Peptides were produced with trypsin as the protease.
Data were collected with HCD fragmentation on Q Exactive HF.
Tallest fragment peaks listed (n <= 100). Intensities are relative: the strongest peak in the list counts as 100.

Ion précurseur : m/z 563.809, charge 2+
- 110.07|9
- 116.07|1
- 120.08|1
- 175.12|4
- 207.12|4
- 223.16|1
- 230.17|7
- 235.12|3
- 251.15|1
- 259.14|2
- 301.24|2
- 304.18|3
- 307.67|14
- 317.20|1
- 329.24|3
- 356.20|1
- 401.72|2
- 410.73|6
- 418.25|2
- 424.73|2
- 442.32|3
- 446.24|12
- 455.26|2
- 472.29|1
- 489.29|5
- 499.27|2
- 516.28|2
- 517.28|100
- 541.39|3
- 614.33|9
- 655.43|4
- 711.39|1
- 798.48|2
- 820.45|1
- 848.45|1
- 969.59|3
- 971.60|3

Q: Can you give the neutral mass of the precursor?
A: 1125.603 Da, which is the difference m/z − 1.00728 multiplied by 2.

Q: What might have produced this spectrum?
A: [+229.1629]-SEAPPHIF
Chance of being right: 98%
Competing matches: none

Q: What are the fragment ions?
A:
517.28,b3
446.24,b2
614.33,b4
110.07,immonium H
230.17,tag ion
489.29,a3
207.12,int(PH-CO)
235.12,int(PH)
418.25,a2
499.27,b3-H2O
424.73,b6++
820.45,a6
317.20,b1
711.39,b5
223.16,int(HI-CO)
848.45,b6
251.15,int(HI)
120.08,immonium F